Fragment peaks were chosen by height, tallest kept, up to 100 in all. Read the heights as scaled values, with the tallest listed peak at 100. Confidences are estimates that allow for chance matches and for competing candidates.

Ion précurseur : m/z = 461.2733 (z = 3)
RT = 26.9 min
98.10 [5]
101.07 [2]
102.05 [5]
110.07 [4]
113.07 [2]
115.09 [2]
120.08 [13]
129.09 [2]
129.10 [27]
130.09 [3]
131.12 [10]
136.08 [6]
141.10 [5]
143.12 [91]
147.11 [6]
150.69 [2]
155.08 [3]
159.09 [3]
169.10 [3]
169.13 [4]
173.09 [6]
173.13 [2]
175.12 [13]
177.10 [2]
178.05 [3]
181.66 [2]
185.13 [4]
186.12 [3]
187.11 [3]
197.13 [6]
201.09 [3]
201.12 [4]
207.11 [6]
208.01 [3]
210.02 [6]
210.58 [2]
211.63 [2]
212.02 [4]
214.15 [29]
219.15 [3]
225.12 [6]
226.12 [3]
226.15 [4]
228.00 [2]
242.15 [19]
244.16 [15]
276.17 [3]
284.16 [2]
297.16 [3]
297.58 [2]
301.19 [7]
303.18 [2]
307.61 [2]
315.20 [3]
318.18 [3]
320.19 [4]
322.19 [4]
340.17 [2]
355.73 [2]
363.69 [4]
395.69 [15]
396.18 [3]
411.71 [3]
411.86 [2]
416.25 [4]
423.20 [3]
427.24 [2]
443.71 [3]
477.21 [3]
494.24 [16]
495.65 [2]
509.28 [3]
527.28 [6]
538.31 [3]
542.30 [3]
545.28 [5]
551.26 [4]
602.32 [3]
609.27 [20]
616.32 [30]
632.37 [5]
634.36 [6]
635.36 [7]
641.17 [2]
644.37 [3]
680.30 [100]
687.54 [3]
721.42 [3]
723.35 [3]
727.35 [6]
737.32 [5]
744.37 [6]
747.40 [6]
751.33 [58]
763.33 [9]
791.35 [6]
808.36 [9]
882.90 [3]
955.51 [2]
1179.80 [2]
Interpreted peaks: y1 at 147.11, y2 at 244.16, y3 at 315.20, y4 at 416.25, y6 at 644.37, y9 at 955.51, y10^2 at 542.30, b3^2 at 214.15, b5^2 at 320.19, b7^2 at 427.24, y1-H2O at 129.10, y1-NH3 at 130.09, y2-H2O at 226.15, b2-H2O^2 at 141.10, b6-NH3 at 721.42, a1 at 143.12
Match: [Carbamidomethyl]-LKKPDVDITAPK, probability 0.45 / LK[Carbamidomethyl]KPDVDITAPK, probability 0.25
Same sequence; the site is what is uncertain.
Observed mass: 1380.798 Da

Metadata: Derived from Mus musculus. Protein digestion was performed with trypsin. Measured on Orbitrap Eclipse (HCD).